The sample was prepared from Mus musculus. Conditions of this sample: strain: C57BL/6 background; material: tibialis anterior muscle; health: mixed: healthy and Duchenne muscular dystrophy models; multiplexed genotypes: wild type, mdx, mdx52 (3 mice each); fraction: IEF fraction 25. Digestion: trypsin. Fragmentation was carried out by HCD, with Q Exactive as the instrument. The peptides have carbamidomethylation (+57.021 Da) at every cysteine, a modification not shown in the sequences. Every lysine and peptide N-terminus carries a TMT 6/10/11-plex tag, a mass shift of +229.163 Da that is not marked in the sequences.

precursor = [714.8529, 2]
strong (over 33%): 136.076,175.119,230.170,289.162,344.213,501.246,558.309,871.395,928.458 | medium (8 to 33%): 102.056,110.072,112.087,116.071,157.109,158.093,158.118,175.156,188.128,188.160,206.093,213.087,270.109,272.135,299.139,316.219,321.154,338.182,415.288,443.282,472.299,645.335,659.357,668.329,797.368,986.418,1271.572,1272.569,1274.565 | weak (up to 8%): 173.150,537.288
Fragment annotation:
* 175.119 = y1
* 338.182 = y2
* 501.246 = y3
* 871.395 = y7
* 986.418 = y8
* 344.213 = b1
* 443.282 = b2
* 558.309 = b3
* 659.357 = b4
* 928.458 = b7
* 157.109 = y1-H2O
* 158.093 = y1-NH3
* 321.154 = y2-NH3
* 316.219 = a1
* 415.288 = a2
* 213.087 = int. PD
* 270.109 = int. GPD
* 112.087 = immonium R-NH3
* 136.076 = immonium Y
* 230.170 = intact tag
ID: NVDTGPDYYR
Probability correct: 99%
Modifications: only the fixed ones
Elemental formula: C60[13C]4H94N15[15N]O21
Calculated monoisotopic mass: 1427.6884 Da
Error: +2.0 ppm
Intensity explained: 73%
Bonds covered: 7 of 9
Taxon: Mus musculus
Observed mass: 1427.691 Da
Residues the ladder does not order: G5-D7